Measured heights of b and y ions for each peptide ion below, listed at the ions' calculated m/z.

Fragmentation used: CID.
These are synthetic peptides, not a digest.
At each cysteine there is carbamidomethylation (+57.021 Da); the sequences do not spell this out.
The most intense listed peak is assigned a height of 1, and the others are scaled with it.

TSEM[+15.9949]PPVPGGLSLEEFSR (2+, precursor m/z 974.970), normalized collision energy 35
-----
* 465.1650 -> 0.04 = b4;
* 538.2620 -> 0.02 = y4;
* 667.3046 -> 0.03 = y5;
* 694.3644 -> 0.11 = y13²⁺;
* 742.8908 -> 0.54 = y14²⁺;
* 758.3389 -> 0.37 = b7;
* 780.3887 -> 0.01 = y6;
* 816.4085 -> 0.09 = y15²⁺;
* 867.4207 -> 0.05 = y7;
* 880.9298 -> 0.02 = y16²⁺;
* 912.4131 -> 0.01 = b9;
* 1037.5262 -> 0.02 = y9;
* 1082.5187 -> 0.03 = b11;
* 1094.5476 -> 0.01 = y10;
* 1191.6005 -> 1.00 = y11;
* 1282.6348 -> 0.02 = b13;
* 1387.7216 -> 0.05 = y13;
* 1411.6774 -> 0.01 = b14;
* 1484.7744 -> 0.29 = y14;
* 1540.7200 -> 0.02 = b15;
* 1687.7883 -> 0.01 = b16
-----

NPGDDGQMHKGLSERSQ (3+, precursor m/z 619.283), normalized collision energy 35
-----
* 212.1030 -> 0.02 = b2;
* 384.1514 -> 0.05 = b4;
* 390.2096 -> 0.05 = y3;
* 452.7460 -> 0.22 = y8²⁺;
* 499.1783 -> 0.05 = b5;
* 519.2521 -> 0.17 = y4;
* 521.2755 -> 0.15 = y9²⁺;
* 540.7300 -> 0.15 = b10²⁺;
* 556.1998 -> 0.05 = b6;
* 569.2407 -> 0.10 = b11²⁺;
* 586.7957 -> 0.17 = y10²⁺;
* 606.2842 -> 0.24 = y5;
* 669.2988 -> 0.02 = b13²⁺;
* 679.3357 -> 0.51 = y12²⁺;
* 719.3682 -> 0.12 = y6;
* 736.8492 -> 0.44 = y13²⁺;
* 776.3897 -> 0.41 = y7;
* 794.3626 -> 0.54 = y14²⁺;
* 811.8706 -> 0.07 = b15²⁺;
* 815.2988 -> 0.02 = b8;
* 822.8734 -> 1.00 = y15²⁺;
* 855.3867 -> 0.02 = b16²⁺;
* 871.3997 -> 0.12 = y16²⁺;
* 952.3577 -> 0.05 = b9
-----

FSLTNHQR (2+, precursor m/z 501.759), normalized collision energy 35
-----
* 175.1190 -> 0.30 = y1;
* 235.1077 -> 0.18 = b2;
* 277.6433 -> 0.06 = y4²⁺;
* 303.1775 -> 0.40 = y2;
* 328.1672 -> 0.18 = y5²⁺;
* 348.1918 -> 0.02 = b3;
* 384.7092 -> 0.96 = y6²⁺;
* 414.7036 -> 0.04 = b7²⁺;
* 428.2252 -> 0.84 = y7²⁺;
* 440.2365 -> 0.34 = y3;
* 449.2395 -> 0.12 = b4;
* 554.2794 -> 0.56 = y4;
* 563.2824 -> 0.04 = b5;
* 655.3270 -> 1.00 = y5;
* 700.3413 -> 0.22 = b6;
* 768.4111 -> 0.44 = y6;
* 828.3999 -> 0.12 = b7;
* 855.4431 -> 0.14 = y7
-----

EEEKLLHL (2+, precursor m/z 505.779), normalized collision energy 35
-----
* 259.0925 -> 0.07 = b2;
* 269.1608 -> 0.28 = y2;
* 312.2156 -> 0.09 = y5²⁺;
* 315.1607 -> 0.01 = b5²⁺;
* 371.7027 -> 0.02 = b6²⁺;
* 376.7369 -> 0.24 = y6²⁺;
* 382.2449 -> 0.11 = y3;
* 388.1351 -> 0.05 = b3;
* 440.2322 -> 1.00 = b7²⁺;
* 441.2582 -> 0.37 = y7²⁺;
* 495.3289 -> 0.18 = y4;
* 516.2300 -> 0.04 = b4;
* 623.4239 -> 0.15 = y5;
* 629.3141 -> 0.04 = b5;
* 742.3981 -> 0.11 = b6;
* 752.4665 -> 0.33 = y6;
* 879.4570 -> 0.13 = b7;
* 881.5091 -> 0.04 = y7
-----

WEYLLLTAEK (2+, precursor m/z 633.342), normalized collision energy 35
-----
* 276.1554 -> 0.02 = y2;
* 316.1292 -> 0.28 = b2;
* 347.1925 -> 0.06 = y3;
* 448.2402 -> 0.22 = y4;
* 475.7815 -> 0.01 = y8²⁺;
* 479.1925 -> 0.15 = b3;
* 561.3243 -> 0.25 = y5;
* 592.2766 -> 0.10 = b4;
* 674.4083 -> 0.34 = y6;
* 705.3607 -> 0.10 = b5;
* 787.4924 -> 0.31 = y7;
* 818.4447 -> 0.10 = b6;
* 919.4924 -> 0.03 = b7;
* 950.5557 -> 1.00 = y8;
* 990.5295 -> 0.01 = b8;
* 1079.5983 -> 0.07 = y9;
* 1119.5721 -> 0.03 = b9
-----

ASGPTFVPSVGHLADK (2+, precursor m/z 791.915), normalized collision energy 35
-----
* 262.1397 -> 0.01 = y2;
* 333.1768 -> 0.02 = y3;
* 446.2609 -> 0.03 = y4;
* 561.2667 -> 0.04 = b6;
* 583.3198 -> 0.01 = y5;
* 640.3413 -> 0.08 = y6;
* 660.3351 -> 0.16 = b7;
* 661.3486 -> 0.07 = b14²⁺;
* 684.3695 -> 0.09 = y13²⁺;
* 712.8802 -> 0.15 = y14²⁺;
* 718.8621 -> 0.02 = b15²⁺;
* 739.4097 -> 0.03 = y7;
* 756.3963 -> 0.04 = y15²⁺;
* 757.3879 -> 0.01 = b8;
* 826.4418 -> 0.03 = y8;
* 923.4945 -> 1.00 = y9;
* 943.4883 -> 0.03 = b10;
* 1022.5629 -> 0.25 = y10;
* 1137.5687 -> 0.04 = b12;
* 1169.6313 -> 0.06 = y11;
* 1250.6528 -> 0.03 = b13;
* 1321.6899 -> 0.04 = b14;
* 1436.7168 -> 0.02 = b15
-----

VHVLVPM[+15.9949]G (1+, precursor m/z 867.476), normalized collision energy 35
-----
* 320.1275 -> 0.08 = y3;
* 336.2030 -> 0.08 = b3;
* 419.1959 -> 0.02 = y4;
* 449.2871 -> 0.15 = b4;
* 532.2800 -> 0.01 = y5;
* 548.3555 -> 1.00 = b5;
* 631.3484 -> 0.02 = y6;
* 645.4083 -> 0.01 = b6;
* 768.4073 -> 0.02 = y7;
* 792.4437 -> 0.11 = b7
-----

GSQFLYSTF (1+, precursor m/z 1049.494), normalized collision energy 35
-----
* 420.1878 -> 0.04 = b4;
* 517.2293 -> 0.04 = y4;
* 533.2719 -> 0.29 = b5;
* 630.3134 -> 0.09 = y5;
* 696.3351 -> 1.00 = b6;
* 777.3818 -> 0.11 = y6;
* 783.3672 -> 0.48 = b7;
* 884.4149 -> 0.97 = b8;
* 905.4404 -> 0.05 = y7
-----

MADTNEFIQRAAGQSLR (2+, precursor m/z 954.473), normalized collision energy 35
-----
* 375.2350 -> 0.01 = y3;
* 503.2936 -> 0.01 = y4;
* 550.3202 -> 0.02 = y10²⁺;
* 560.3151 -> 0.06 = y5;
* 623.8544 -> 0.24 = y11²⁺;
* 631.3522 -> 0.06 = y6;
* 639.3008 -> 0.01 = b11²⁺;
* 662.2450 -> 0.01 = b6;
* 674.8193 -> 0.01 = b12²⁺;
* 688.3757 -> 0.04 = y12²⁺;
* 702.3893 -> 0.13 = y7;
* 703.3301 -> 0.04 = b13²⁺;
* 745.3972 -> 0.03 = y13²⁺;
* 795.9210 -> 1.00 = y14²⁺;
* 809.3134 -> 0.03 = b7;
* 810.8754 -> 0.03 = b15²⁺;
* 853.4344 -> 0.14 = y15²⁺;
* 858.4904 -> 0.03 = y8;
* 888.9530 -> 0.03 = y16²⁺;
* 922.3975 -> 0.36 = b8;
* 1050.4561 -> 0.01 = b9;
* 1206.5571 -> 0.05 = b10;
* 1246.7015 -> 0.02 = y11;
* 1277.5942 -> 0.03 = b11;
* 1348.6315 -> 0.06 = b12;
* 1405.6528 -> 0.03 = b13;
* 1533.7114 -> 0.03 = b14;
* 1620.7435 -> 0.01 = b15;
* 1705.8616 -> 0.03 = y15;
* 1733.8275 -> 0.07 = b16
-----

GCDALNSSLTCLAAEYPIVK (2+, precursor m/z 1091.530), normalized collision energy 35
-----
* 333.0863 -> 0.01 = b3;
* 359.2653 -> 0.02 = y3;
* 404.1234 -> 0.04 = b4;
* 456.3181 -> 0.60 = y4;
* 517.2075 -> 0.11 = b5;
* 619.3813 -> 0.61 = y5;
* 631.2504 -> 0.07 = b6;
* 718.2825 -> 0.06 = b7;
* 732.8920 -> 0.02 = y13²⁺;
* 748.4240 -> 0.39 = y6;
* 776.4080 -> 0.01 = y14²⁺;
* 805.3145 -> 0.05 = b8;
* 819.4611 -> 0.81 = y7;
* 833.4294 -> 0.02 = y15²⁺;
* 889.9715 -> 0.06 = y16²⁺;
* 890.4982 -> 0.69 = y8;
* 918.3986 -> 0.13 = b9;
* 925.4901 -> 0.04 = y17²⁺;
* 983.0035 -> 0.05 = y18²⁺;
* 1003.5823 -> 0.37 = y9;
* 1019.4462 -> 0.14 = b10;
* 1063.0188 -> 0.02 = y19²⁺;
* 1163.6129 -> 0.62 = y10;
* 1179.4769 -> 0.06 = b11;
* 1264.6606 -> 1.00 = y11;
* 1292.5609 -> 0.13 = b12;
* 1363.5980 -> 0.25 = b13;
* 1377.7446 -> 0.36 = y12;
* 1434.6351 -> 0.13 = b14;
* 1464.7767 -> 0.50 = y13;
* 1551.8087 -> 0.42 = y14;
* 1563.6777 -> 0.28 = b15;
* 1665.8517 -> 0.40 = y15;
* 1726.7411 -> 0.28 = b16;
* 1778.9357 -> 0.06 = y16;
* 1936.8779 -> 0.03 = b18
-----

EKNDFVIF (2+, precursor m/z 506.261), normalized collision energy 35
-----
* 166.0863 -> 1.00 = y1;
* 279.1703 -> 0.61 = y2;
* 378.2387 -> 0.08 = y3;
* 423.7214 -> 0.71 = b7²⁺;
* 634.2831 -> 0.05 = b5;
* 733.3515 -> 0.29 = b6;
* 846.4356 -> 0.84 = b7
-----

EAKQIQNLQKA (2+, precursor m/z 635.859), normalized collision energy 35
-----
* 218.1499 -> 0.20 = y2;
* 329.1819 -> 0.20 = b3;
* 346.2085 -> 0.10 = y3;
* 457.2405 -> 0.10 = b4;
* 459.2926 -> 0.15 = y4;
* 527.2880 -> 0.10 = b9²⁺;
* 535.8195 -> 1.00 = y9²⁺;
* 570.3246 -> 0.15 = b5;
* 571.3380 -> 0.55 = y10²⁺;
* 573.3355 -> 0.40 = y5;
* 591.3355 -> 0.25 = b10²⁺;
* 698.3832 -> 0.10 = b6;
* 701.3940 -> 0.35 = y6;
* 812.4261 -> 0.10 = b7;
* 814.4781 -> 0.45 = y7;
* 925.5101 -> 0.30 = b8;
* 942.5367 -> 0.45 = y8;
* 1053.5687 -> 0.40 = b9;
* 1070.6317 -> 0.10 = y9
-----